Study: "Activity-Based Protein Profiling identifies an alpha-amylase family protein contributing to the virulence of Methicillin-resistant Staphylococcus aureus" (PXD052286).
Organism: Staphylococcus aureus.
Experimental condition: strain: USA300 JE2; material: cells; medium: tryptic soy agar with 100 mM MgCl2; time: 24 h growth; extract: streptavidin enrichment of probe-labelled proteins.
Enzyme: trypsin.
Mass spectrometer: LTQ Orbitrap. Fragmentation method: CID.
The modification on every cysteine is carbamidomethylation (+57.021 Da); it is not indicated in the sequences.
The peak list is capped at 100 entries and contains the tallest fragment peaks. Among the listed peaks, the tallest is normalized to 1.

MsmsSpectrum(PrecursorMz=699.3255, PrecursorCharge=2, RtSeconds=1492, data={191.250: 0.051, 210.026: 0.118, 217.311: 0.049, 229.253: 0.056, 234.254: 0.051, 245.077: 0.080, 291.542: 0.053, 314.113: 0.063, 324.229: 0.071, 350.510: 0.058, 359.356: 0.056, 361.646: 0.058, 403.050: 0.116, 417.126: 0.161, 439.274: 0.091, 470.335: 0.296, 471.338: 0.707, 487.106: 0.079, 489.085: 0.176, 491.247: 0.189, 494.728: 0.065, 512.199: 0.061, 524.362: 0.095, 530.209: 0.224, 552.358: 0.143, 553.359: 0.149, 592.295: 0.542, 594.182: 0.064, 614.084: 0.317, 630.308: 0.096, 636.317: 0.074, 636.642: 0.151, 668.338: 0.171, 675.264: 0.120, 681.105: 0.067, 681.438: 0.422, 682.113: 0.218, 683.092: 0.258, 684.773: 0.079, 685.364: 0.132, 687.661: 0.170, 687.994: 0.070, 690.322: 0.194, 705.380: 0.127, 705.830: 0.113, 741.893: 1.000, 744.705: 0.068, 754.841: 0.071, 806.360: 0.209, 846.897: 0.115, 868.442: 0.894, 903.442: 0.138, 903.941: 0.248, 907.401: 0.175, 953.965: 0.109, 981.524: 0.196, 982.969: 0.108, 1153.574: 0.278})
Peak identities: 491.247: y4, 592.295: y5 +T, 705.380: y6 +I, 868.442: y7 +Y, 981.524: y8 +I, 1153.574: y10 +GD, 245.077: b2 +DE, 417.126: b4 +GD, 530.209: b5 +I, 806.360: b7 +YI, 907.401: b8 +T, 512.199: b5-H2O, 675.264: b6-H2O, 690.322: precursor-H2O 2+
Proposed sequence: DEGDIYITSEQK
Probability correct: 99%
Theoretical neutral mass: 1396.6358 Da; Bonds covered: 6 of 11; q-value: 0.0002; Neutral mass: 1396.636 Da